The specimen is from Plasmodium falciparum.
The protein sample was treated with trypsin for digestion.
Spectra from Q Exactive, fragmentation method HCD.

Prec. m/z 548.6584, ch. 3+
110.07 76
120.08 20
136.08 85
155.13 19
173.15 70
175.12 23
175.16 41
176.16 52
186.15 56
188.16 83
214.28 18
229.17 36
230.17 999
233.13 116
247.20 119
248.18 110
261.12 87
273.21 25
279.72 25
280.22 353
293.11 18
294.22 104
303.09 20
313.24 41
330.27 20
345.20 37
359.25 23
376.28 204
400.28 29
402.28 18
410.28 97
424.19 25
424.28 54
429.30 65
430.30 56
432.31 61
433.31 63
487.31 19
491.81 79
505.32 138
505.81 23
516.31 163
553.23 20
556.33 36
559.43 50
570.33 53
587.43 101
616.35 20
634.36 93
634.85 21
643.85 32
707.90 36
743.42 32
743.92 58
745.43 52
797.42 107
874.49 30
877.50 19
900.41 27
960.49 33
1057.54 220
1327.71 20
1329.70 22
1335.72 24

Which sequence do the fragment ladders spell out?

The 3+ precursor at m/z 548.6584 corresponds to a neutral mass of 1642.953 Da.

Starting from water plus a proton (19.018), the y series reads from the C-terminus:
y1 376.28: +357.26 = K(+229.16)
y2 505.32: +129.04 = E
y3 634.36: +129.04 = E
y4 797.42: +163.06 = Y
y5 960.49: +163.07 = Y
y6 1057.54: +97.05 = P
Spacing between the final y ion and MH+: 586.42 = K(+229.16) with the terminal +229.16

Assigned peptide [TMT6plex]-K[TMT6plex]PYYEEK[TMT6plex], theoretical mass 1642.954 Da.

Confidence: 0.99
Fragment matches: 376.28 y1; 505.32 y2; 634.36 y3; 797.42 y4; 960.49 y5; 1057.54 y6; 587.43 b1; 294.22 b1(2+); 424.28 b3(2+); 505.81 b4(2+); 570.33 b5(2+); 634.85 b6(2+); 359.25 y1-NH3; 487.31 y2-H2O; 616.35 y3-H2O; 559.43 a1; 424.19 internal PYY; 553.23 internal PYYE; 136.08 Imm-Y; 230.17 cleaved tag